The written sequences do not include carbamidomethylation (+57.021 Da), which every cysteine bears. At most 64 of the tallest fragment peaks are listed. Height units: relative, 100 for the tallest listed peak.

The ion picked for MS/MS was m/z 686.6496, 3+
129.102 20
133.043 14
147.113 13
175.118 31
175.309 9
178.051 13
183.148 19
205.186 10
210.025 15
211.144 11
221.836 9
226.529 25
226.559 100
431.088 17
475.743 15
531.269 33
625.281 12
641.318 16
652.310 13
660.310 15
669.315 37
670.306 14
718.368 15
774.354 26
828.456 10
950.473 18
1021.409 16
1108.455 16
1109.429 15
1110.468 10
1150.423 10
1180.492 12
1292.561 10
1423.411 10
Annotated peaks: 133.04 is Imm-C(cam); 175.12 is y1; 475.74 is b9++; 531.27 is y4; 641.32 is a6; 660.31 is y5; 669.32 is b6; 774.35 is y6; 950.47 is b9; 1021.41 is y8; 1108.46 is y9; 1292.56 is y11
Possible sequences: {"RPCGPTPLASSCNEPCVR": 0.90}
Modifications: only the fixed ones; Monoisotopic mass: 2056.9241 Da; Precursor mass error: +1.4 ppm; Cleavages seen: 8 of 17; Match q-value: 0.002; Cleavage: one end was not made by the enzyme; Order taken from the database: R1-T6, L8-A9, S11-C12, P15-V17

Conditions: Recorded for this sample: material: tomb wall material. The digestion used trypsin. The instrument was Orbitrap Exploris 480.